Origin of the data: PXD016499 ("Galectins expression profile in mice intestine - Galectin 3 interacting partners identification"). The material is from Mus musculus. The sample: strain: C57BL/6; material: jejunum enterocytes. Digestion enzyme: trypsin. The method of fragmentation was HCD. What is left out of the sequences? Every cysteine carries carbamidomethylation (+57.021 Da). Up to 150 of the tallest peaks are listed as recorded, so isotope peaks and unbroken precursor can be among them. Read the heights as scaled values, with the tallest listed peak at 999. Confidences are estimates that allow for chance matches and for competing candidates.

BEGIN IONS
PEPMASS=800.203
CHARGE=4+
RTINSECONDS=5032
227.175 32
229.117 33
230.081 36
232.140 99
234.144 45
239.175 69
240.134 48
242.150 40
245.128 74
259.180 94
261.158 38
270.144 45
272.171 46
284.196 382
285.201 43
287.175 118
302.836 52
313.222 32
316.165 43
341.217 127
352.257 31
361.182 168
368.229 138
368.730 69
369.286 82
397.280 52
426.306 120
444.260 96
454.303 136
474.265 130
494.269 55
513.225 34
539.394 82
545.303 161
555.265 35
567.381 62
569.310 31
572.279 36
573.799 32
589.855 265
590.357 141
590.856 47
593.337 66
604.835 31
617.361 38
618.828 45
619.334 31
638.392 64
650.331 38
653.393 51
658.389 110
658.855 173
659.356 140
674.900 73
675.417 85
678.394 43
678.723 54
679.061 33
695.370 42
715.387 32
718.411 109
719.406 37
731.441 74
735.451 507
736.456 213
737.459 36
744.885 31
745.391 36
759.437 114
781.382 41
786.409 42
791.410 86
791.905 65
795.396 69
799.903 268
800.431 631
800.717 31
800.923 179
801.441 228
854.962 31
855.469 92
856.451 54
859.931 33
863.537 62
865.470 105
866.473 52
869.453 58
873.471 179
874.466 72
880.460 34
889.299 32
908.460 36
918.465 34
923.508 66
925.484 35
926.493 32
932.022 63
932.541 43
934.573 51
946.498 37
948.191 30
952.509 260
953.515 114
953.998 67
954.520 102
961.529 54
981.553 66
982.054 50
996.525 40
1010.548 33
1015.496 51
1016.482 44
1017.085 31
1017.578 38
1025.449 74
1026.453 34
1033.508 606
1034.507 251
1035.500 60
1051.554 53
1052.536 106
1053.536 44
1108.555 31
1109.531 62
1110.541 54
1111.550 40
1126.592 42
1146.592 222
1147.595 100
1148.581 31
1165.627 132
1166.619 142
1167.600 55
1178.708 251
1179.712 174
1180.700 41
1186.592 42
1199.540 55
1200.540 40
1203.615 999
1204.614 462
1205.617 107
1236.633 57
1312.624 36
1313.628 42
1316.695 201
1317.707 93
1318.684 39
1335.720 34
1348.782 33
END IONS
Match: GSLVHVKDTDIAVH[+15.9949]TFLGIPFAKPPVGPLR - toss-up
Precursor neutral mass: 3196.783 Da
Explained peaks: y6 638.392, y7 735.451, y7²⁺ 368.229, y8 863.537, y9 934.573, y11 1178.708, y11²⁺ 589.855, y13 1348.782, y13²⁺ 674.900, y14²⁺ 731.441, y17²⁺ 932.022, y18²⁺ 981.553, y19²⁺ 1017.085, y19³⁺ 678.394, b5 494.269, b6 593.337, b10 1052.536, b11 1165.627, b12 1236.633, b12²⁺ 618.828, b13 1335.720, b14²⁺ 744.885, b17²⁺ 925.484, b18²⁺ 953.998, b19²⁺ 1010.548, y7-NH3 718.411, y17-NH3²⁺ 923.508, b3-H2O 240.134, b11-NH3 1148.581, b13-NH3 1318.684, b15-H2O²⁺ 786.409, b16-H2O²⁺ 859.931, internal IAV 284.196, internal PFA 316.165, internal PFAK 444.260, internal IAV iso1 285.201, y7²⁺ iso1 368.730, y11²⁺ iso1 590.357, y11²⁺ iso2 590.856, b12²⁺ iso1 619.334, y19³⁺ iso1 678.723, y19³⁺ iso2 679.061, y7 iso1 736.456, y7 iso2 737.459, b14²⁺ iso1 745.391, y18²⁺ iso1 982.054, y19²⁺ iso1 1017.578, b10 iso1 1053.536, y11 iso1 1179.712